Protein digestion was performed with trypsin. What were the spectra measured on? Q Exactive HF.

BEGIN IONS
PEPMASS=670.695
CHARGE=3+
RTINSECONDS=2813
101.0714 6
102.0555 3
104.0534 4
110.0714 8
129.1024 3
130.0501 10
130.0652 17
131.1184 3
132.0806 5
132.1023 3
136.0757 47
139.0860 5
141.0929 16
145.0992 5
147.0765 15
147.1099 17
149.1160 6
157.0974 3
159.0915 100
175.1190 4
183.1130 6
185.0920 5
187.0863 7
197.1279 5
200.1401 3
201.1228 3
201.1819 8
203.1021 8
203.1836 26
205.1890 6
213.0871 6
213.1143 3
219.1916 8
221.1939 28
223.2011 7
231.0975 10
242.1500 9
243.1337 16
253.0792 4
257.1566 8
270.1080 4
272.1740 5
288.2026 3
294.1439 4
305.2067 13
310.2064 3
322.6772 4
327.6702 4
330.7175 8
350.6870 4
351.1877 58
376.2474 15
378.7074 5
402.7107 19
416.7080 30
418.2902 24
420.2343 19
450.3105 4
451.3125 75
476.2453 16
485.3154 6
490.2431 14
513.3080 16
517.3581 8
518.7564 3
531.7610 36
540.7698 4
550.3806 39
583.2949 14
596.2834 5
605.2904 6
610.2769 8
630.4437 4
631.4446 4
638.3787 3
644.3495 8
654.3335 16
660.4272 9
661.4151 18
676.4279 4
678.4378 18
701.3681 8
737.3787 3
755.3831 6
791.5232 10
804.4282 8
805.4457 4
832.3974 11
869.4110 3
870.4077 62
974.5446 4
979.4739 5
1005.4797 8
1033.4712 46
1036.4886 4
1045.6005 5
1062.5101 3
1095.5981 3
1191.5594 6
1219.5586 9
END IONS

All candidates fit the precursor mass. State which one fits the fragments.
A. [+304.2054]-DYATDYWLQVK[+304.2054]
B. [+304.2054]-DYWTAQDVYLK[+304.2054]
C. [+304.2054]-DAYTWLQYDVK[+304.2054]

A fits best. The b and y ions that match come to 11 for A, 3 for B and 5 for C.

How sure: 99%
Explained peaks:
- 159.0915: imm(W)
- 451.3125: y1
- 870.4077: b5
- 136.0757: imm(Y)
- 1033.4712: b6
- 550.3806: y2
- 420.2343: b1
- 661.4151: y3-NH3
- 678.4378: y3
- 654.3335: b3
- 583.2949: b2
- 791.5232: y4
- 1219.5586: b7
- 660.4272: y3-H2O
- 1005.4797: a6
- 101.0714: imm(Q)
- 755.3831: b4
- 737.3787: b4-H2O